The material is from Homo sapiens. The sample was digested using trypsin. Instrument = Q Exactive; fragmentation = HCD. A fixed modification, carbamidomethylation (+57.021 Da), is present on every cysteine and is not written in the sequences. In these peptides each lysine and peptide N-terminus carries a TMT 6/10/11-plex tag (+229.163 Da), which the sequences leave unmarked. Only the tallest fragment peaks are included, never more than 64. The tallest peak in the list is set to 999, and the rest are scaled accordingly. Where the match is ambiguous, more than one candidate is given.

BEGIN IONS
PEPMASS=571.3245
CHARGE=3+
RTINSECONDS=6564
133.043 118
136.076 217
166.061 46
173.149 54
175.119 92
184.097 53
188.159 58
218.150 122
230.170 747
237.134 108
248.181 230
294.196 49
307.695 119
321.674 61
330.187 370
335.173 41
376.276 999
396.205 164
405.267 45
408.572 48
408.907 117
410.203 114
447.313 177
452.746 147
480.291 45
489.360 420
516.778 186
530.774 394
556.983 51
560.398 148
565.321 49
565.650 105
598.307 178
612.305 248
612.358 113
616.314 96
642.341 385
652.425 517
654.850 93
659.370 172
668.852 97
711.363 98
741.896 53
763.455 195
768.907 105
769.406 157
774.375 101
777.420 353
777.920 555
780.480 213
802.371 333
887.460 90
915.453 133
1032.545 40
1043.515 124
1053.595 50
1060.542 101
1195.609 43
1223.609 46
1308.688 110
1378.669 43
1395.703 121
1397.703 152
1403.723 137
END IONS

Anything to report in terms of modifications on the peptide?
No, none.

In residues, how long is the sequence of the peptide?
Its length is 10 residues.

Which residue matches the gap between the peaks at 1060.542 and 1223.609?
It works out to 163.067, which fits tyrosine (Y) (residue mass 163.063).

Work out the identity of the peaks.
376.28: y1, 230.17: cleaved tag, 652.43: y3, 489.36: y2, 530.77: b7^2, 642.34: b4-17, 330.19: b4^2, 802.37: b5-17, 612.31: b8^2, 136.08: Y immonium, 780.48: y4, 763.46: y4-17, 659.37: b4, 915.45: b6-17, 1043.52: b7-17, 133.04: C(cam) immonium, 410.20: b5^2, 565.65: precursor-17^3, 1060.54: b7, 668.85: b9^2, 321.67: b4-17^2, 1053.60: y6, 565.32: precursor-18^3, 1223.61: b8, 1195.61: a8, 1032.55: a7

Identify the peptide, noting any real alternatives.
TGRDCIQYIK, 99%

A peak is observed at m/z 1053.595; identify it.
The peak at m/z 1053.595 is assigned to y6, which represents the last 6 residues (CIQYIK), charge 1+.

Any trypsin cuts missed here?
1 in total, after R3.